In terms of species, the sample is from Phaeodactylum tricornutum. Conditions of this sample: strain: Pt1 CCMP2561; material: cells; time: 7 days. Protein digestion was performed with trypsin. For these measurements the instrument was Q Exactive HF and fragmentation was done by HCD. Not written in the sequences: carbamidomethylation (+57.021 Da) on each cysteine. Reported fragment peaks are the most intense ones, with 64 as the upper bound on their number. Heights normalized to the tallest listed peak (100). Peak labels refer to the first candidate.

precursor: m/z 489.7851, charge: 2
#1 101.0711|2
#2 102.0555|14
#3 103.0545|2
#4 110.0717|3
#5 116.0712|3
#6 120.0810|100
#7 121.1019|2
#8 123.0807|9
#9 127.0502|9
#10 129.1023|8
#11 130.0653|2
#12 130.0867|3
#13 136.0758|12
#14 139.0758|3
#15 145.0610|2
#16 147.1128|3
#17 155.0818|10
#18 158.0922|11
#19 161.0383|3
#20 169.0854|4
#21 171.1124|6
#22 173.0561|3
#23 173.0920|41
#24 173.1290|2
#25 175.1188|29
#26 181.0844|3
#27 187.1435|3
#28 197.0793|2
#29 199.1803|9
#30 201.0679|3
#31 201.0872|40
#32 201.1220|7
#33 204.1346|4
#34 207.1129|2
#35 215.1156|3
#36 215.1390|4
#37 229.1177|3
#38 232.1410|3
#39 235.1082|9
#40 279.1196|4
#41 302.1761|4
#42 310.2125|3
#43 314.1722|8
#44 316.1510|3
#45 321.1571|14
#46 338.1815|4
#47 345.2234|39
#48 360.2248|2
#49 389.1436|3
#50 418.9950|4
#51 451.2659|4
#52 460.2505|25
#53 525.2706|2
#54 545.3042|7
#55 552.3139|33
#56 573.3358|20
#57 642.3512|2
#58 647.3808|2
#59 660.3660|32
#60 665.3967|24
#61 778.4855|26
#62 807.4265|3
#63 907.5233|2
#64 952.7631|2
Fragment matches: 175.1188 (y1 +R), 338.1815 (y2 +Y), 451.2659 (y3 +I), 552.3139 (y4 +T), 665.3967 (y5 +L), 778.4855 (y6 +L), 907.5233 (y7 +E), 201.0872 (b2 +AE), 314.1722 (b3 +L), 158.0922 (y1-NH3), 321.1571 (y2-NH3), 647.3808 (y5-H2O), 173.0920 (a2), 102.0555 (Imm-E), 136.0758 (Imm-Y)
Putative IDs: {"AELLTIYR": "99%"}
Mods: none | Calculated monoisotopic mass: 977.5546 Da | Precursor mass error: +1.1 ppm | Backbone bonds with an ion: 7 of 7 | From protein: phosphoenolpyruvate carboxylase (ptpepc2, F1SXA2) | Residues whose order the peaks leave open: none
Probably mixed in: GDFSIDLGR, charge 2, m/z 490.24; its peaks: 173.0561 (b2), 232.1410 (y2), 345.2234 (y3), 460.2505 (y4), 573.3358 (y5), 660.3660 (y6)